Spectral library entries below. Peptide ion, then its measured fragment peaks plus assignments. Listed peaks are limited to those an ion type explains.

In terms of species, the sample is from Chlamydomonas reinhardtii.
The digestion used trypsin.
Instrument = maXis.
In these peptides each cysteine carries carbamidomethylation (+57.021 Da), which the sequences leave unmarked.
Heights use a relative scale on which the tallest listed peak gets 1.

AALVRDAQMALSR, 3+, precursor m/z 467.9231
"175.118","0.668" "y1"
"245.127","0.440" "y2-NH3"
"375.234","0.474" "y3"
"428.264","0.447" "y4-H2O"
"446.272","1.000" "y4"
"470.244","0.399" "b9-NH3²⁺"
"573.802","0.723" "y10²⁺"
"577.312","0.509" "y5"
Certainty: firm, 99%

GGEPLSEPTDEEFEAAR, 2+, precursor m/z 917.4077
"175.120","0.134" "y1"
"183.150","0.202" "PL-CO internal"
"201.122","0.106" "LS internal"
"211.144","0.146" "PL internal"
"298.175","0.127" "PLS internal"
"317.194","0.255" "y3"
"341.145","0.130" "b4"
"428.229","0.107" "y4-H2O"
"593.300","0.128" "y5"
"642.311","0.110" "a7"
"670.295","0.139" "b7"
"787.362","0.089" "y14-NH3²⁺"
"795.870","0.258" "y14²⁺"
"851.388","0.220" "y7"
"1067.463","0.090" "y9"
"1164.515","1.000" "y10"
"1293.558","0.285" "y11"
"1380.591","0.369" "y12"
Certainty: firm, 99%